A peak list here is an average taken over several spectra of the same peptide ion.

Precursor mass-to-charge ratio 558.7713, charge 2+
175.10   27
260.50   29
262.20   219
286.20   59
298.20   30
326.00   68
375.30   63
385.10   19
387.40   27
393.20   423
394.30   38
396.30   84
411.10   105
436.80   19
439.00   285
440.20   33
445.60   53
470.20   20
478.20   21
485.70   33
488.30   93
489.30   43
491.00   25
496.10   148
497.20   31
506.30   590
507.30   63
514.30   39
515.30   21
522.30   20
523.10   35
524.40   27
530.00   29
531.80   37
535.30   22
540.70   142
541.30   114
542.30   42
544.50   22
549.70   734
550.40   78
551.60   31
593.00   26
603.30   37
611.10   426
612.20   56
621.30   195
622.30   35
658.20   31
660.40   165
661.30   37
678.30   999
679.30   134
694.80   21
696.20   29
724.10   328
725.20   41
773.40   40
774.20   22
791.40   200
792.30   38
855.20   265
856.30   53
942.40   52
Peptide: Q(-17.03)DVLGDLMSR (99%)
PTMs: cyclisation to pyroglutamate on Q1
Share of listed intensity explained: 81%
Backbone bonds with an ion: 7 of 9
Species: Escherichia coli
Stretches of unproven order: Q1-V3
Matched peaks:
mz,ion
175.10,y1
262.20,y2
298.20,a3
326.00,b3
393.20,y3
394.30,y3 isotope
396.30,y7 2+
411.10,a4
439.00,b4
478.20,b5-H2O
488.30,y4-H2O
496.10,b5
497.20,b5 isotope
506.30,y4
507.30,y4 isotope
549.70,precursor-H2O 2+
603.30,y5-H2O
611.10,b6
612.20,b6 isotope
621.30,y5
622.30,y5 isotope
678.30,y6
679.30,y6 isotope
724.10,b7
725.20,b7 isotope
773.40,y7-H2O
791.40,y7
792.30,y7 isotope
855.20,b8
856.30,b8 isotope
942.40,b9

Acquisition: Biological source: Escherichia coli. Peptides were fragmented with CID. MS2 resolution: low (0.5 m/z tolerance).